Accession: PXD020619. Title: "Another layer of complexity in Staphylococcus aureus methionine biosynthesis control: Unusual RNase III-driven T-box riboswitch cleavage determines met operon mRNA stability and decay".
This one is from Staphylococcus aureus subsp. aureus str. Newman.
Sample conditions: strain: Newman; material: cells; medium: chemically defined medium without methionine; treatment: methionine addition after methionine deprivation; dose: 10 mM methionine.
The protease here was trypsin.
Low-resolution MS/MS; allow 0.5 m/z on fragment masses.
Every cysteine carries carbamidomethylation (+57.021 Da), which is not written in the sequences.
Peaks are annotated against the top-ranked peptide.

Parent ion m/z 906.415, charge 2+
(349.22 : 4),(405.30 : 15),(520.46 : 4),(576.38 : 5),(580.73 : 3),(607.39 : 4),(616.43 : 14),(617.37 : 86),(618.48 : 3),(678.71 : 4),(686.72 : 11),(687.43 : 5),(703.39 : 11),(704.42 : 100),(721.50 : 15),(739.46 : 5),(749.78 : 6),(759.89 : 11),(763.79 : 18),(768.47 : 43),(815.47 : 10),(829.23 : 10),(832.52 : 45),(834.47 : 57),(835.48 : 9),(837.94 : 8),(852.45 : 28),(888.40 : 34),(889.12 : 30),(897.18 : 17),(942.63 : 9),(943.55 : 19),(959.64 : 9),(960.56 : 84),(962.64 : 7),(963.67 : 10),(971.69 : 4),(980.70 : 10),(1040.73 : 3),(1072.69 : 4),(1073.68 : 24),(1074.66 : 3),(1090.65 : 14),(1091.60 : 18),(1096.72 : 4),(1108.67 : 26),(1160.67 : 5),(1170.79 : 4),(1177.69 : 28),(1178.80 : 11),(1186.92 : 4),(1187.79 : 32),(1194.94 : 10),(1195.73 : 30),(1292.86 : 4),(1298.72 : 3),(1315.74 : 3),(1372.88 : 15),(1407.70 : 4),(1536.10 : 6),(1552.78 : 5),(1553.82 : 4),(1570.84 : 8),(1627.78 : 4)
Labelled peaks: y3 (405.30), y4 (520.46), b5-H2O (607.39), y5 (617.37), y5 isotope (618.48), y6-NH3 (687.43), y6 (704.42), b6-H2O (721.50), b6 (739.46), y13++ (768.47), y7-NH3 (815.47), y7 (832.52), b7-H2O (834.47), b7 (852.45), y8-H2O (942.63), y8-NH3 (943.55), y8 (960.56), b8-H2O (962.64), b8 (980.70), y9 (1073.68), y9 isotope (1074.66), b9-H2O (1090.65), b9-NH3 (1091.60), b9 (1108.67), y10-NH3 (1170.79), b10-H2O (1177.69), b10-H2O isotope (1178.80), y10 (1187.79), b10 (1195.73), b11 (1292.86), y11-NH3 (1298.72), y11 (1315.74), y12 (1372.88), b12 (1407.70), b13-H2O (1552.78), b13 (1570.84), b14 (1627.78)
Putative peptide: EFYGQNIQQSPDYGR[Label:13C(6)15N(4)], probability 0.99
Modified residues: a heavy SILAC label on R15 | Monoisotopic mass: 1810.8150 Da | Cleavages seen: 13 of 14 | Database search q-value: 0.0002 | Species: Staphylococcus aureus | Neutral mass: 1810.815 Da